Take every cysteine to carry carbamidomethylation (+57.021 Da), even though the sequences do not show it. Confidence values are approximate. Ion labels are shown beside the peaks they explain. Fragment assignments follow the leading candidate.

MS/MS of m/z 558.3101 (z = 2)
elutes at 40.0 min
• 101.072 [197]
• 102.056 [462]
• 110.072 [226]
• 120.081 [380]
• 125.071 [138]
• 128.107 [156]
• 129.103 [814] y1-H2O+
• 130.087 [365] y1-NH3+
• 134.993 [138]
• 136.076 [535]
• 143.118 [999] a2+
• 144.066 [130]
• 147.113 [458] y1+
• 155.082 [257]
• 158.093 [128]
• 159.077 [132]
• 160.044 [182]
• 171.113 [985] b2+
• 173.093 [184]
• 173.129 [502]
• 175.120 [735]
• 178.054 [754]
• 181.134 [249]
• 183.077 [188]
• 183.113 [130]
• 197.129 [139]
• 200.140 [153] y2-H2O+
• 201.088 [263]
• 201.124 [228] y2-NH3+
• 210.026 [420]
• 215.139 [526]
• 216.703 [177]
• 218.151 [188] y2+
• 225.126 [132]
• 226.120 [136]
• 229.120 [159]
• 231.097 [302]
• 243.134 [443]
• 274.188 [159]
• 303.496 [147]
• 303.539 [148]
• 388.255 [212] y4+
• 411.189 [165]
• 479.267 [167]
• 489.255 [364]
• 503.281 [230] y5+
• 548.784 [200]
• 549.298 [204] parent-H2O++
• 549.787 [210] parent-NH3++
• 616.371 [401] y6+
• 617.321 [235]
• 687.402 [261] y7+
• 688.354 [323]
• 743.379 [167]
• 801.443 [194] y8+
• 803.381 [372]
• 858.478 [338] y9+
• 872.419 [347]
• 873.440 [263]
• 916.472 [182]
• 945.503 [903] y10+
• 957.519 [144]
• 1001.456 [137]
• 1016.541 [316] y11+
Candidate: VASGNALN(deam)GLAK
Probability: 80%
Other possibilities: VASGNAIN(deam)GLAK, probability 15%
Mass alone cannot separate the I and L versions.

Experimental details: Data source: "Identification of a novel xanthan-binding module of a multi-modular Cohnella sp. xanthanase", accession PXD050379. Source species: Cohnella sp. Sample conditions: strain: 56 VKM B-36720; genome: JAZDQE000000000; material: culture supernatant (secretome); extract: in-gel tryptic digest. Protease used: trypsin. Tandem mass spectra were obtained on Q Exactive HF by means of HCD fragmentation.